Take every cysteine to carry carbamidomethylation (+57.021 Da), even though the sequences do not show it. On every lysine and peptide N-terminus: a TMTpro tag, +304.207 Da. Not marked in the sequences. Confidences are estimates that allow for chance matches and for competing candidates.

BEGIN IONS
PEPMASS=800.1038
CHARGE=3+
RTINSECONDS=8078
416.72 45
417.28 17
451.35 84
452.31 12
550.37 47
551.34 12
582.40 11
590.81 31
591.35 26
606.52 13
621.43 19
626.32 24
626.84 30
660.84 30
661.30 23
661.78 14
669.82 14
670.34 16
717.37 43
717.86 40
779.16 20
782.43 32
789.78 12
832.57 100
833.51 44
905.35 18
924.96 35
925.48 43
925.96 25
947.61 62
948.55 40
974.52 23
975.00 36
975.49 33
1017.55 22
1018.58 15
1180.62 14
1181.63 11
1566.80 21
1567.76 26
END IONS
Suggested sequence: CLYYLYASLDPNAVK
How sure: 99%
Calculated monoisotopic mass: 2397.2900 Da; Bond coverage: 9 of 14; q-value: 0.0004; Protein's organism: Homo sapiens; Order taken from the database: C1-L5, P11-N12
Fragment ions: 451.35 (y1+); 550.37 (y2+); 621.43 (y3+); 832.57 (y5+); 416.72 (y5++); 947.61 (y6+); 1017.55 (b5+); 1180.62 (b6+); 590.81 (b6++); 626.32 (b7++); 670.34 (b8++); 1566.80 (b10+); 924.96 (b13++); 974.52 (b14++); 660.84 (b8-H2O++); 452.31 (y1+ isotope); 551.34 (y2+ isotope); 833.51 (y5+ isotope); 948.55 (y6+ isotope); 1018.58 (b5+ isotope); 1181.63 (b6+ isotope)

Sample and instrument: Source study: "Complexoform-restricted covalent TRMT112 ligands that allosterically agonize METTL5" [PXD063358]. The sample is from Homo sapiens. Sample details: strain: Ramos; material: cells; extract: streptavidin enrichment of probe-labelled proteins (protein-directed ABPP); method: TMT multiplex, MS3, Orbitrap; multiplexed conditions: DMSO or competitors FWG-1A, FWG-1B, FWG-2A, FWG-2B (50 µM, 3 h) followed by alkyne probes FWG-3A, FWG-3B, FWG-4A, FWG-4B (10 µM, 1 h); fraction: 01. Protease for the digest: trypsin. The fragmentation method was CID. The fragment scans are low resolution (about ±0.5 m/z).